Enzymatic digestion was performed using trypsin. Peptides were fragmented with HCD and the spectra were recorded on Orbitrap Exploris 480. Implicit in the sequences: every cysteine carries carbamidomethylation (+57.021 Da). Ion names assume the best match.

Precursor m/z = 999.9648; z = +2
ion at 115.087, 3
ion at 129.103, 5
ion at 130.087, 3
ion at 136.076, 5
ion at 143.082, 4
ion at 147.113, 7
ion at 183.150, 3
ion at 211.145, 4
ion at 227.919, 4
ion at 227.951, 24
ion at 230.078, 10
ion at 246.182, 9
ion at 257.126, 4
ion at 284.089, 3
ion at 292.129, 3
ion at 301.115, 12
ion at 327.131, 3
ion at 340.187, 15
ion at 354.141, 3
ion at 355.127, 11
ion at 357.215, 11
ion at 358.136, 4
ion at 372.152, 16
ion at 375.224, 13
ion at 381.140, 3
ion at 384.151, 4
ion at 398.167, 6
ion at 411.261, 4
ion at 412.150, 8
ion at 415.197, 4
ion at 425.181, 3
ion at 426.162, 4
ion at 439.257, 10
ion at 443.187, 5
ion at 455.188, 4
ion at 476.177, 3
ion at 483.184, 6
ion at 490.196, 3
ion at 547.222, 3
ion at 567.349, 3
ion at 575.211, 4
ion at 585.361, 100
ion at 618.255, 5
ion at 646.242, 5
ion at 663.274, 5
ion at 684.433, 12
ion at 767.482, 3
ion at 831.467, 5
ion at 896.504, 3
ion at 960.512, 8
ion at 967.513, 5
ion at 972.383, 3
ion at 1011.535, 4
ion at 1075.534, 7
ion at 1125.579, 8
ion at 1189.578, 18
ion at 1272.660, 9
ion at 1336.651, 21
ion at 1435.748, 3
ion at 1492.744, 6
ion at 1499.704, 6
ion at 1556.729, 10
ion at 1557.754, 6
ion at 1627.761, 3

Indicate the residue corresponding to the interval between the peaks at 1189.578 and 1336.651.
Delta = 147.073; match: phenylalanine (F) (residue mass 147.068).

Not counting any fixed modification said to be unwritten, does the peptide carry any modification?
Yes, it is modified: oxidation on M12.

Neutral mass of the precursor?
1997.915 Da. Working: subtract the proton mass 1.00728 from the m/z, then multiply by 2.

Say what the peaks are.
[(147.113, "y(1)"), (246.182, "y(2)"), (375.224, "y(3)"), (585.361, "y(5)"), (684.433, "y(6)"), (831.467, "y(7)"), (960.512, "y(8)"), (1075.534, "y(9)"), (1189.578, "y(10)"), (1336.651, "y(11)"), (1499.704, "y(12)"), (1556.729, "y(13)"), (1627.761, "y(14)"), (143.082, "b(2)"), (257.126, "b(3)"), (372.152, "b(4)"), (443.187, "b(5)"), (663.274, "b(7)"), (129.103, "y(1)-H2O"), (130.087, "y(1)-NH3"), (357.215, "y(3)-H2O"), (567.349, "y(5)-H2O"), (896.504, "y(8)-CH4SO"), (1011.535, "y(9)-CH4SO"), (1125.579, "y(10)-CH4SO"), (354.141, "b(4)-H2O"), (355.127, "b(4)-NH3"), (425.181, "b(5)-H2O"), (426.162, "b(5)-NH3"), (483.184, "b(6)-NH3"), (646.242, "b(7)-NH3"), (115.087, "a(2)"), (415.197, "a(5)"), (183.150, "int. PI-CO"), (211.145, "int. PI"), (230.078, "int. ND"), (292.129, "int. AGY"), (301.115, "int. AND"), (340.187, "int. PIE"), (358.136, "int. NDAG"), (439.257, "int. VPIE"), (136.076, "imm. Y")]

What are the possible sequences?
AANDAGYFNDEM(ox)VPIEVK
How sure: 0.99